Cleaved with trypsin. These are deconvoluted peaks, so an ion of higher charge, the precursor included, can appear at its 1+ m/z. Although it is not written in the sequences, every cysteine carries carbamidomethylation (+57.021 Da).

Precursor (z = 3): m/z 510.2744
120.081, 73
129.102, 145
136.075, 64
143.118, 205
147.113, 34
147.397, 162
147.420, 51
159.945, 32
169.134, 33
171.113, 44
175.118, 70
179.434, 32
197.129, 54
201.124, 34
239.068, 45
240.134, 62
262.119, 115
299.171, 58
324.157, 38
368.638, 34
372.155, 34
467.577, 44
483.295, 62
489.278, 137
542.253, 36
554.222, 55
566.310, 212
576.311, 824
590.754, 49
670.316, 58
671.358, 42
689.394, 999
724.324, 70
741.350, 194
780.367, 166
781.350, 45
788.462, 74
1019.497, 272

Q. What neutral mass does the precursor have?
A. It comes to 1527.801 Da, via (m/z − 1.00728) × 3.

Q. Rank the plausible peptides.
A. GLQAADNAVLSSLNR
Posterior probability: 99%

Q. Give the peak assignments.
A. y1+ at 175.118; y4+ at 489.278; y5+ at 576.311; y6+ at 689.394; y7+ at 788.462; b2+ at 171.113; b3+ at 299.171; b7+ at 670.316; b8+ at 741.350; b8-NH3+ at 724.324; a2+ at 143.118; int(LS) at 201.124

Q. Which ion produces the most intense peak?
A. The peak at m/z 689.394 comes from y6+, that is, the last 6 residues (LSSLNR), charge 1+.

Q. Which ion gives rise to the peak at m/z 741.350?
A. That peak, m/z 741.350, is b8+: the first 8 residues (GLQAADNA), charge 1+.

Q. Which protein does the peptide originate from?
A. DNA polymerase delta subunit 3 (LOC113496329, A0A7E5VSL5, Trichoplusia ni), residues 106 to 120.